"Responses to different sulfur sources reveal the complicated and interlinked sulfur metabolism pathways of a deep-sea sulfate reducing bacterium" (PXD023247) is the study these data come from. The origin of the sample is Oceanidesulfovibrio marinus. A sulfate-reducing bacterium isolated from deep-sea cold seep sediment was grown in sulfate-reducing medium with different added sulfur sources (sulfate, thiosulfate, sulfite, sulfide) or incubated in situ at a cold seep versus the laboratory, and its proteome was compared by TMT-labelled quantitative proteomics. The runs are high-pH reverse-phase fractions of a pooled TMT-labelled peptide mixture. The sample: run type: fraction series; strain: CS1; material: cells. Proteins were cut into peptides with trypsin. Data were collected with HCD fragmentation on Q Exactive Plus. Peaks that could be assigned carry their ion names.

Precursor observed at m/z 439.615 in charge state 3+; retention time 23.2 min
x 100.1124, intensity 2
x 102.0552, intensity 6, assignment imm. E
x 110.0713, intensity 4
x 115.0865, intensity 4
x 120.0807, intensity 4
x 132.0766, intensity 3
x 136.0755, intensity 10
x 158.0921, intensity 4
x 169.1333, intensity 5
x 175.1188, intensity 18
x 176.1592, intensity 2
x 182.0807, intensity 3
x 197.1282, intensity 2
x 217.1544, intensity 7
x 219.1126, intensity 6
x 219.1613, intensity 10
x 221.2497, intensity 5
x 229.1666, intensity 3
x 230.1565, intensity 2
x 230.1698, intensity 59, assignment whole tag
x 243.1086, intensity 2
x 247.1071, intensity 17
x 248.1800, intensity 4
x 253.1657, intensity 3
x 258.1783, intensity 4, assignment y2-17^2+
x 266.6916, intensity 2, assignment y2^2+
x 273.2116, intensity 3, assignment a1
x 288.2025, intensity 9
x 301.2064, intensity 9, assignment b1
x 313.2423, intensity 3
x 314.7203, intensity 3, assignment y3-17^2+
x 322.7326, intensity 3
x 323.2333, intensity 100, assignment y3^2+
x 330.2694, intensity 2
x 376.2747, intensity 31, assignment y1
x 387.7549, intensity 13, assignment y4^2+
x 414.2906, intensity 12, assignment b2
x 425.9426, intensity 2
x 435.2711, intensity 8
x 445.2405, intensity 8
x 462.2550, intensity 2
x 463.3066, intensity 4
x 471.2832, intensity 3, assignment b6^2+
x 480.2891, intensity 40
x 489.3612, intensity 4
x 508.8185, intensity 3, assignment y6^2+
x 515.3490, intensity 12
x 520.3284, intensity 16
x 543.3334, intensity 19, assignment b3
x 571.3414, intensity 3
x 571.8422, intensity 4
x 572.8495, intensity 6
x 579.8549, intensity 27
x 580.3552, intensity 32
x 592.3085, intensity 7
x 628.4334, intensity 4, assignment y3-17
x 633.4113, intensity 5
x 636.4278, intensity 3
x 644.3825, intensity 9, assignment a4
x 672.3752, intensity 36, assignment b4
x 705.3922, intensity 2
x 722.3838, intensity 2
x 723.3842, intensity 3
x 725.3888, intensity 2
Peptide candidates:
1. [TMT6plex]-AIEELRK[TMT6plex] | firm, 99%
Monoisotopic mass: 1315.8229 Da
Explained intensity: 49%
Backbone bonds with an ion: 6 of 6
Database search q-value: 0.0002
From protein: Elongation factor Ts (tsf, A0A6P1ZKE4)
Position in protein: 36-42
Organism: Oceanidesulfovibrio marinus